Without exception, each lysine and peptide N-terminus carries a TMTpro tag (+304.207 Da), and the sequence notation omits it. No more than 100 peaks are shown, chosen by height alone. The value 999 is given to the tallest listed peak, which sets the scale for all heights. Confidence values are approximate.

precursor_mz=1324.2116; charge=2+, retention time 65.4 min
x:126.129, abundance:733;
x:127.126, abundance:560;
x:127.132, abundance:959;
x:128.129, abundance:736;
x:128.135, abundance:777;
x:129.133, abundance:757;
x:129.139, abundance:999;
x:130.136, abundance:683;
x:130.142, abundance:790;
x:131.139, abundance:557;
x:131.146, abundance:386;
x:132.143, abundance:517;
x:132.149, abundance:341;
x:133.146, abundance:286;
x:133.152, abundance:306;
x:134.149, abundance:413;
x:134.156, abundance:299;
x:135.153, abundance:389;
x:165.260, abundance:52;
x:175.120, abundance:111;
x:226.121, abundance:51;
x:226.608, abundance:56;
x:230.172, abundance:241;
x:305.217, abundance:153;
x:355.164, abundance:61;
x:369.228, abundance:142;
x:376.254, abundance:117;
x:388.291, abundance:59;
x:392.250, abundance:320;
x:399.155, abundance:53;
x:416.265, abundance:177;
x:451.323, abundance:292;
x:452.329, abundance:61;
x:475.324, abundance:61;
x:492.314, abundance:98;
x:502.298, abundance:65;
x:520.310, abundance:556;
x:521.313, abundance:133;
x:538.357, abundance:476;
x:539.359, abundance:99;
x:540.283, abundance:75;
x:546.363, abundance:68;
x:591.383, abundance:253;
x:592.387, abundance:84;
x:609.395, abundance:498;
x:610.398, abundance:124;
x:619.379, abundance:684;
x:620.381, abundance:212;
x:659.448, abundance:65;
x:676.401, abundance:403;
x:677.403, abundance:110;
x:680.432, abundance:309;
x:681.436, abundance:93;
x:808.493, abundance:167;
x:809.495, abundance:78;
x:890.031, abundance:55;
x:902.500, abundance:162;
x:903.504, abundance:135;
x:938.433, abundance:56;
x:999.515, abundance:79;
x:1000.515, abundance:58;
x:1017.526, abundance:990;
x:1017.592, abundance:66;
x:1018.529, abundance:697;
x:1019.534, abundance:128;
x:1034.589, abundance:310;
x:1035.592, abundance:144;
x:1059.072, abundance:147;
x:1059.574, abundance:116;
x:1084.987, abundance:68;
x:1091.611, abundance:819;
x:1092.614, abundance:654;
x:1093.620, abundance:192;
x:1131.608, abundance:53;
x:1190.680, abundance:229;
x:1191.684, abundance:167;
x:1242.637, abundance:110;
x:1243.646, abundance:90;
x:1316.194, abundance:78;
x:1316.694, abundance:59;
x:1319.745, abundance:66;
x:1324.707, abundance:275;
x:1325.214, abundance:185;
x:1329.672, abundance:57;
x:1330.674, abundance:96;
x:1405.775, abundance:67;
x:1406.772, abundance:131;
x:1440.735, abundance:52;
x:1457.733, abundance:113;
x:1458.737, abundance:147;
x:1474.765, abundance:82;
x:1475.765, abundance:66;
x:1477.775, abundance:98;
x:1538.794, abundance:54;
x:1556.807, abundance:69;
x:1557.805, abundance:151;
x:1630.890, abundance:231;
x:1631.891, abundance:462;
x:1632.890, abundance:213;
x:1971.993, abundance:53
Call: SQVGPEDPQSQVGPEQAASK
Match confidence: near certain, 99%
Mods: only the fixed ones; Elemental formula: C100[13C]14H185N27[15N]4O40; Bonds covered: 16 of 19; Species: Mus musculus; Order not shown by the fragments: P5-E6, P8-Q9, P14-E15
Matched peaks: 451.32 = y1, 538.36 = y2, 609.40 = y3, 680.43 = y4, 808.49 = y5, 1034.59 = y7, 1091.61 = y8, 1190.68 = y9, 1405.78 = y11, 1630.89 = y13, 392.25 = b1, 520.31 = b2, 619.38 = b3, 676.40 = b4, 902.50 = b6, 1017.53 = b7, 1242.64 = b9, 1329.67 = b10, 1457.73 = b11, 1556.81 = b12, 502.30 = b2-H2O, 999.52 = b7-H2O, 1538.79 = b12-H2O, 492.31 = a2, 591.38 = a3, 226.12 = internal PQ, 355.16 = internal PEQ, 399.16 = internal GPED, 540.28 = internal PQSQV, 305.22 = intact tag, 126.13 = reporter ion, 127.13 = reporter ion, 127.13 = reporter ion, 128.13 = reporter ion, 128.14 = reporter ion, 129.13 = reporter ion, 129.14 = reporter ion, 130.14 = reporter ion, 130.14 = reporter ion, 131.14 = reporter ion, 131.15 = reporter ion, 132.14 = reporter ion, 132.15 = reporter ion, 133.15 = reporter ion, 133.15 = reporter ion, 134.15 = reporter ion, 134.16 = reporter ion, 135.15 = reporter ion, 452.33 = y1 13C, 521.31 = b2 13C, 539.36 = y2 13C, 592.39 = a3 13C, 610.40 = y3 13C, 620.38 = b3 13C, 677.40 = b4 13C, 681.44 = y4 13C, 809.50 = y5 13C, 903.50 = b6 13C, 1000.52 = b7-H2O 13C, 1018.53 = b7 13C, 1019.53 = b7 13C2, 1035.59 = y7 13C, 1092.61 = y8 13C, 1093.62 = y8 13C2, 1191.68 = y9 13C, 1243.65 = b9 13C, 1458.74 = b11 13C

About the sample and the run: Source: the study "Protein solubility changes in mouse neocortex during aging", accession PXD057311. Origin (species): Mus musculus. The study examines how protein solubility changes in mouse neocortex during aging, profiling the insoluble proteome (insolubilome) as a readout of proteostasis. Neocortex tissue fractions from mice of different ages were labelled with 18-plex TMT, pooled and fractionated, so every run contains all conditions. Experimental condition: run type: fraction series; material: neocortex; fraction: basic pH fraction 42. Enzyme used for proteolysis: trypsin. Fragment spectra were generated by HCD and measured on Orbitrap Exploris 480.